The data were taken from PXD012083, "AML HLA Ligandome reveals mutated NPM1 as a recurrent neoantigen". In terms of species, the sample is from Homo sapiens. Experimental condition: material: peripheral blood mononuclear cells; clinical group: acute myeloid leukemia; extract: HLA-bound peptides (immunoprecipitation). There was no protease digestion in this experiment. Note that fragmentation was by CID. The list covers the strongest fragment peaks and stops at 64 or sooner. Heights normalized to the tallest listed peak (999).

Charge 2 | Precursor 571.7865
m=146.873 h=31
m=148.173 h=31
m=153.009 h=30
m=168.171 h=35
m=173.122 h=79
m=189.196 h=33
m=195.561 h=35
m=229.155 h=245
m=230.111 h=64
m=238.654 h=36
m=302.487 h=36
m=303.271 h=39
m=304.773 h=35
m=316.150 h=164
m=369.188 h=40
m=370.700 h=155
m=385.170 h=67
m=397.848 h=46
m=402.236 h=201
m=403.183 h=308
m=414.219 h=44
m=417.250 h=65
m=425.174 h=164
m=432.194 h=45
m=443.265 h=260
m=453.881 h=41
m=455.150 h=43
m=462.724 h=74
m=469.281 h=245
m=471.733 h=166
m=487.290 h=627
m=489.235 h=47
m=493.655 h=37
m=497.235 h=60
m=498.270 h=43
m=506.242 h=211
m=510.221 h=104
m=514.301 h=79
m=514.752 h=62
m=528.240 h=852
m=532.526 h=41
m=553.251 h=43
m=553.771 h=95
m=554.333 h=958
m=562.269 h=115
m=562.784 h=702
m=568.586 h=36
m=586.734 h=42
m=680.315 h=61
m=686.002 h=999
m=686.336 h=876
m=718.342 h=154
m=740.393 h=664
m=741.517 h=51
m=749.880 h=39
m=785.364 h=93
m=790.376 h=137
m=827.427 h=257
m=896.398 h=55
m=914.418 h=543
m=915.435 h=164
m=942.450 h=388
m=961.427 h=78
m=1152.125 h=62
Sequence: SLDSPEREPI [99%]
Elemental formula: C48H79N13O19
Calculated mass: 1141.5615 Da
Explained intensity: 36%
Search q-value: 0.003
Precursor neutral mass: 1141.558 Da
Residues the ladder does not order: S1-L2, P5-E6, R7-E8
Matched peaks:
m=146.873 h=31 [n/a]
m=148.173 h=31 [n/a]
m=153.009 h=30 [n/a]
m=168.171 h=35 [n/a]
m=173.122 h=79 [n/a]
m=189.196 h=33 [n/a]
m=195.561 h=35 [n/a]
m=229.155 h=245 [y2]
m=230.111 h=64 [n/a]
m=238.654 h=36 [n/a]
m=302.487 h=36 [n/a]
m=303.271 h=39 [n/a]
m=304.773 h=35 [n/a]
m=316.150 h=164 [b3]
m=369.188 h=40 [n/a]
m=370.700 h=155 [y6^2]
m=385.170 h=67 [b4-18]
m=397.848 h=46 [n/a]
m=402.236 h=201 [n/a]
m=403.183 h=308 [b4]
m=414.219 h=44 [y7^2]
m=417.250 h=65 [n/a]
m=425.174 h=164 [n/a]
m=432.194 h=45 [n/a]
m=443.265 h=260 [n/a]
m=453.881 h=41 [n/a]
m=455.150 h=43 [n/a]
m=462.724 h=74 [y8-18^2]
m=469.281 h=245 [n/a]
m=471.733 h=166 [y8^2]
m=487.290 h=627 [n/a]
m=489.235 h=47 [n/a]
m=493.655 h=37 [n/a]
m=497.235 h=60 [b9-18^2]
m=498.270 h=43 [n/a]
m=506.242 h=211 [b9^2]
m=510.221 h=104 [n/a]
m=514.301 h=79 [y4]
m=514.752 h=62 [n/a]
m=528.240 h=852 [n/a]
m=532.526 h=41 [n/a]
m=553.251 h=43 [n/a]
m=553.771 h=95 [n/a]
m=554.333 h=958 [n/a]
m=562.269 h=115 [n/a]
m=562.784 h=702 [p-18^2]
m=568.586 h=36 [n/a]
m=586.734 h=42 [n/a]
m=680.315 h=61 [n/a]
m=686.002 h=999 [n/a]
m=686.336 h=876 [n/a]
m=718.342 h=154 [n/a]
m=740.393 h=664 [y6]
m=741.517 h=51 [n/a]
m=749.880 h=39 [n/a]
m=785.364 h=93 [n/a]
m=790.376 h=137 [n/a]
m=827.427 h=257 [y7]
m=896.398 h=55 [b8-18]
m=914.418 h=543 [b8]
m=915.435 h=164 [n/a]
m=942.450 h=388 [y8]
m=961.427 h=78 [n/a]
m=1152.125 h=62 [n/a]